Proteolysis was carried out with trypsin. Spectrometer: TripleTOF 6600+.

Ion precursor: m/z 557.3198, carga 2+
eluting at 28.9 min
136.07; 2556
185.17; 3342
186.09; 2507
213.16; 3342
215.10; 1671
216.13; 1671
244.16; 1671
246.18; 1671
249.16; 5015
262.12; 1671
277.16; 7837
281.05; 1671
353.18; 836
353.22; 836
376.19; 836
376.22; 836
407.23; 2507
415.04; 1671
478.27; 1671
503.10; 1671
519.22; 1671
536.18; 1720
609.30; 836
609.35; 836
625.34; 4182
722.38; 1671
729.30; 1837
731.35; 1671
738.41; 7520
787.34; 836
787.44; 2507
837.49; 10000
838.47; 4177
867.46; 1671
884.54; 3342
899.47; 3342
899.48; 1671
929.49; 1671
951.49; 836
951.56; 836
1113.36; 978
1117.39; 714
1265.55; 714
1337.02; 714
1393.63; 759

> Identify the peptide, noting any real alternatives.
#1 YLVIFAYPK - 99%

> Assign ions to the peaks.
244.16 = y2; 249.16 = a2; 277.16 = b2; 376.22 = b3; 407.23 = y3; 478.27 = y4; 625.34 = y5; 738.41 = y6; 837.49 = y7

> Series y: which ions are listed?
y2, y3, y4, y5, y6 and y7.

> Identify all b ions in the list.
b2 and b3.

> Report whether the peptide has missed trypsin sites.
No missed sites.

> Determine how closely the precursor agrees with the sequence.
Theory gives m/z 557.3208; the error is then -1.8 ppm.